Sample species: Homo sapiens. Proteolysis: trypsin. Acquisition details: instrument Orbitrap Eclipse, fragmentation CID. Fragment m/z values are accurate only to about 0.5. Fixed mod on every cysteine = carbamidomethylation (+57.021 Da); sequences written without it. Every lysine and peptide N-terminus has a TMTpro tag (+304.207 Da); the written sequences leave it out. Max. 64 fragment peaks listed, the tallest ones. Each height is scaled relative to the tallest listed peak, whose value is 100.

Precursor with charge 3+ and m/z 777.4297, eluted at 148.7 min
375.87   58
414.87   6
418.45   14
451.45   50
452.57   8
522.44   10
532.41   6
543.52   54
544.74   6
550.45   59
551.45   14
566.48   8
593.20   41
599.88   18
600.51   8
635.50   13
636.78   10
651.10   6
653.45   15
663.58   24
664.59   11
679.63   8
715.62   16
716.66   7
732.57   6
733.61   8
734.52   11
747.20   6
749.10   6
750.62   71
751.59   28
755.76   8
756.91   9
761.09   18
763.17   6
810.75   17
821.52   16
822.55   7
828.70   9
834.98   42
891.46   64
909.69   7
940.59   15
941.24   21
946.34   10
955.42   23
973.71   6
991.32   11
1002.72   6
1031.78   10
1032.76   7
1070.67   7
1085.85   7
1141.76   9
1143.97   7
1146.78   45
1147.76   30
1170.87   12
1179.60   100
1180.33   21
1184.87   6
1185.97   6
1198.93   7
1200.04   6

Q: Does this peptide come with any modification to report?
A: No.

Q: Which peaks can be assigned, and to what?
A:
y1	451.45
y2	550.45
y3	663.58
y4	810.75
y5	973.71
y8	1184.87
y8²⁺	593.20
y11²⁺	755.76
b1	418.45
b2	532.41
b4	821.52
b6	1031.78
b7	1146.78
b10²⁺	679.63
b11²⁺	761.09
b14²⁺	940.59
y1 isotope	452.57
y2 isotope	551.45
y3 isotope	664.59
b4 isotope	822.55
b6 isotope	1032.76
b7 isotope	1147.76

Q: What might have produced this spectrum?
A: LNECPLDPGGYFIVK
How sure: 99%

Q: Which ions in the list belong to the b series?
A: b1, b2, b4, b6, b7, b10, b11 and b14.